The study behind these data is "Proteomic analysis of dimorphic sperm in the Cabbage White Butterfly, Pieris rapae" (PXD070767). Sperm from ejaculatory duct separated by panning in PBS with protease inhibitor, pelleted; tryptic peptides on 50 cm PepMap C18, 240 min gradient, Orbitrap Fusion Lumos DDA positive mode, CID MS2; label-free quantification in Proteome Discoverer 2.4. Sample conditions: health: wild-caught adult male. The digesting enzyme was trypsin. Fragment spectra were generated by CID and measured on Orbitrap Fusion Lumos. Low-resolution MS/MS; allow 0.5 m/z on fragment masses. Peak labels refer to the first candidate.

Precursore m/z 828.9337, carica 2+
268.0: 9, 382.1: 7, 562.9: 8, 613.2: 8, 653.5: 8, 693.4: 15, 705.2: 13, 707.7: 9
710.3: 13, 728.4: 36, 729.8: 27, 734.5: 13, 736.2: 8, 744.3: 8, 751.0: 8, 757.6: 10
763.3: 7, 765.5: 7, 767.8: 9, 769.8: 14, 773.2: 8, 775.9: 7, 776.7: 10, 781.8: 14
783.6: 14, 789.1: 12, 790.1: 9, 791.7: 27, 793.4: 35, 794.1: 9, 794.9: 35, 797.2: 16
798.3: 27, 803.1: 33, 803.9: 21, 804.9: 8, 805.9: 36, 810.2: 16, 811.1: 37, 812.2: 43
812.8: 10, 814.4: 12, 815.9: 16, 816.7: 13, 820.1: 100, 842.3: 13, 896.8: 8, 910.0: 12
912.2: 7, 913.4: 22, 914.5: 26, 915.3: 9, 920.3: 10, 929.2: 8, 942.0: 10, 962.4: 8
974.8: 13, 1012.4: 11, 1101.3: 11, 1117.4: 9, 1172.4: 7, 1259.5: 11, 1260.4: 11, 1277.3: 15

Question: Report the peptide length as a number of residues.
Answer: Peptide length = 14 residues.

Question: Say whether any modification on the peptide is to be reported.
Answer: Yes, this peptide has carbamidomethylation on the N-terminus and carbamidomethylation on C5.

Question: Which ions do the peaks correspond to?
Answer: {"820.1": "prec-H2O++", "728.4": "y6", "798.3": "b7-NH3", "913.4": "y8", "710.3": "y6-H2O", "842.3": "y7", "1259.5": "y11", "1012.4": "y9", "1260.4": "y11 isotope", "268.0": "b2-NH3", "929.2": "b8", "744.3": "b6", "736.2": "y13++", "1172.4": "y10"}

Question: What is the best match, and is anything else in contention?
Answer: (+57.02)-QVLSC(+57.02)VANPEIIEK 0.85

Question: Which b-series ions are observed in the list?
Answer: b6 and b8.

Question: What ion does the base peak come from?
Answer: Peak at m/z 820.1, assigned prec-H2O++: the whole peptide after loss of water.

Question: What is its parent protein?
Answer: alanine transaminase (PIBRA_LOCUS9335, A0A9P0TQG0, Pieris brassicae), residues 62 to 75.

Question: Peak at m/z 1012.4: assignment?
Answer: m/z 1012.4 is labelled y9, which refers to the last 9 residues (VANPEIIEK), charge 1+.